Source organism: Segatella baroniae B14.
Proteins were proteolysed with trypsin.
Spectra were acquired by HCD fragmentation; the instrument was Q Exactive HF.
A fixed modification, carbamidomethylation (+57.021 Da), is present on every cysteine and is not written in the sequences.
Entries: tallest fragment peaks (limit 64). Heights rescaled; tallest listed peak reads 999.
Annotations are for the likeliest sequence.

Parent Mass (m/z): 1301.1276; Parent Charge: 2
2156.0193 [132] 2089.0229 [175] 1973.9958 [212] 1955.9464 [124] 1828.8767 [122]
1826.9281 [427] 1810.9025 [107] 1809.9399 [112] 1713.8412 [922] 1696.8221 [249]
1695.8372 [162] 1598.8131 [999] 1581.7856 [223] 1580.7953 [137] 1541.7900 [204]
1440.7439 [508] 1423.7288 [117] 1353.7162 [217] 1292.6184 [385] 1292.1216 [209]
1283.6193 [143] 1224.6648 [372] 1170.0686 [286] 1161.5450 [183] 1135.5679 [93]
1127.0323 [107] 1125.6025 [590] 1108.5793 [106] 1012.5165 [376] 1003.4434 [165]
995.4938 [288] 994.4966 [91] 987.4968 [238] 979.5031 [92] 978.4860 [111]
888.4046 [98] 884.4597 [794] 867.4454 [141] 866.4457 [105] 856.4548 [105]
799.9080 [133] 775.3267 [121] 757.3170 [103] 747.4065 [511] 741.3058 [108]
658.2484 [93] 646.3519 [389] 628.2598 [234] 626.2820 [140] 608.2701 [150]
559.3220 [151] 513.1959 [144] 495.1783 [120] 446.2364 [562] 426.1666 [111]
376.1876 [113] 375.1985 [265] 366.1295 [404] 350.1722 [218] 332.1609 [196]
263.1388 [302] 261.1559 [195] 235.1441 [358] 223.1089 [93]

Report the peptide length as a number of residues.
Its length is 23 residues.

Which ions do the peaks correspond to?
| m/z | ion |
|---|---|
| 261.1559 | y2 +NK |
| 375.1985 | y3 +N |
| 446.2364 | y4 +A |
| 559.3220 | y5 +I |
| 646.3519 | y6 +S |
| 747.4065 | y7 +T |
| 884.4597 | y8 +H |
| 1012.5165 | y9 +Q |
| 1125.6025 | y10 +L |
| 1224.6648 | y11 +V |
| 1353.7162 | y12 +E |
| 1440.7439 | y13 +S |
| 1541.7900 | y14 +T |
| 1598.8131 | y15 +G |
| 799.9080 | y15^2 |
| 1713.8412 | y16 +D |
| 1826.9281 | y17 +L |
| 1973.9958 | y18 +F |
| 987.4968 | y18^2 |
| 2089.0229 | y19 +D |
| 1170.0686 | y21^2 +SY |
| 263.1388 | b2 +YV |
| 350.1722 | b3 +S |
| 628.2598 | b5 +YD |
| 775.3267 | b6 +F |
| 1003.4434 | b8 +LD |
| 2156.0193 | b19 |
| 866.4457 | y8-H2O |
| 995.4938 | y9-NH3 |
| 1108.5793 | y10-NH3 |
| 1423.7288 | y13-NH3 |
| 1580.7953 | y15-H2O |
| 1581.7856 | y15-NH3 |
| 1695.8372 | y16-H2O |
| 1696.8221 | y16-NH3 |
| 978.4860 | y18-H2O^2 |
| 1161.5450 | y21-NH3^2 |
| 332.1609 | b3-H2O |
| 757.3170 | b6-H2O |
| 235.1441 | a2 |
| 1292.1216 | p-H2O^2 |
| 1292.6184 | p-NH3^2 |
| 366.1295 | int SYD |
| 376.1876 | int DFL |
| 426.1666 | int YDF |
| 513.1959 | int SYDF |

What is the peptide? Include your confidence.
YVSYDFLDGTSEVLQHTSIANNK
Match probability: 99%

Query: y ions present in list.
y2, y3, y4, y5, y6, y7, y8, y9, y10, y11, y12, y13, y14, y15, y16, y17, y18, y19 and y21.

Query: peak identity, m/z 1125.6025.
Ion: y10. m/z: 1125.6025. Corresponds to the last 10 residues (LQHTSIANNK), charge 1+.

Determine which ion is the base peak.
The identity of the m/z 1598.8131 peak is y15: the last 15 residues (GTSEVLQHTSIANNK), charge 1+.